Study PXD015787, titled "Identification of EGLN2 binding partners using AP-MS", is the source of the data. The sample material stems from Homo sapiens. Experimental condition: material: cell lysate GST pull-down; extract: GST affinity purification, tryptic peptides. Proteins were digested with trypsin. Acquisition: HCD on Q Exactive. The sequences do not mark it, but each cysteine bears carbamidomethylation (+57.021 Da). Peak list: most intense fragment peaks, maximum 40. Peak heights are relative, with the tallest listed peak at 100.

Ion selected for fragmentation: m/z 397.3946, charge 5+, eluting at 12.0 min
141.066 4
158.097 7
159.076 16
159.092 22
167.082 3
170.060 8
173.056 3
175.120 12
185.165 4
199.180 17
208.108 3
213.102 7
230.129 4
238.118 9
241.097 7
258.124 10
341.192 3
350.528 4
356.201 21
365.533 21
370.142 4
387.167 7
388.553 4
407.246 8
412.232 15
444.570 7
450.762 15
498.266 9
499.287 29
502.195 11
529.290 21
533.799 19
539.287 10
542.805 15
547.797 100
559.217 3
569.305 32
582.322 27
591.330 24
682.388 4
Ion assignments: 159.092 (imm(W)), 173.056 (int(DG)), 175.120 (y1), 208.108 (y3-NH3²⁺), 230.129 (a2), 258.124 (b2), 387.167 (b3), 407.246 (y6²⁺), 450.762 (y7²⁺), 499.287 (y8²⁺), 502.195 (b4), 529.290 (y4), 533.799 (y9-H2O²⁺), 542.805 (y9²⁺), 559.217 (b5), 582.322 (y10-H2O²⁺), 591.330 (y10²⁺)
Best match: WAEDGGDAPSPSKRPWAR 99%
Modifications: none; Monoisotopic mass: 1981.9395 Da; Share of listed intensity explained: 42%; Backbone bonds with an ion: 11 of 17; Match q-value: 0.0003; Source protein: Prolyl hydroxylase EGLN2 (EGLN2, Q96KS0); Location: 121-138; Protein's organism: Homo sapiens